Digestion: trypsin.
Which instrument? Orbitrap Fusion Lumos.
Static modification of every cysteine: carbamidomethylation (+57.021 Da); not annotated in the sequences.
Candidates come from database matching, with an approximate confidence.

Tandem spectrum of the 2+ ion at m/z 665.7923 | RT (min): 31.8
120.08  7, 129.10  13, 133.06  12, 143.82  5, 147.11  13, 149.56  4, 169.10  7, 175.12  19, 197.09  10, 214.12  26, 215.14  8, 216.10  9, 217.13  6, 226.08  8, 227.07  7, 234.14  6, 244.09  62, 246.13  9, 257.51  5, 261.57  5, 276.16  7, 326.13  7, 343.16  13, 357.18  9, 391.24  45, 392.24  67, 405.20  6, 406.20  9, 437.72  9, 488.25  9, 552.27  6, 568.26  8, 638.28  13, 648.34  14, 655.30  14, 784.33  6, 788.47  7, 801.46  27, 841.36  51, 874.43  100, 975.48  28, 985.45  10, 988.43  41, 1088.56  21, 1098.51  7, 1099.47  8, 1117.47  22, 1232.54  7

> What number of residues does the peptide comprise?
It contains 11 residues.

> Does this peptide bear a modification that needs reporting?
Modifications to report: none.

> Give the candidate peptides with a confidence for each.
VNEFGESYEEK
P(correct): 0.99

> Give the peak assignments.
ion	m/z
y(1)	147.11
y(2)	276.16
y(3)	405.20
y(4)	568.26
y(5)	655.30
y(6)	784.33
y(7)	841.36
y(8)	988.43
y(9)	1117.47
b(2)	214.12
b(3)	343.16
y(1)-H2O	129.10
y(5)-NH3	638.28
y(9)-H2O	1099.47
b(2)-NH3	197.09
b(3)-NH3	326.13
imm. F	120.08

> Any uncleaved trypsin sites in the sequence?
Zero missed sites.

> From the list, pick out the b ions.
b2 and b3.

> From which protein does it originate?
Lipid scramblase CLPTM1L (CLPTM1L, Q96KA5), residues 520 to 530.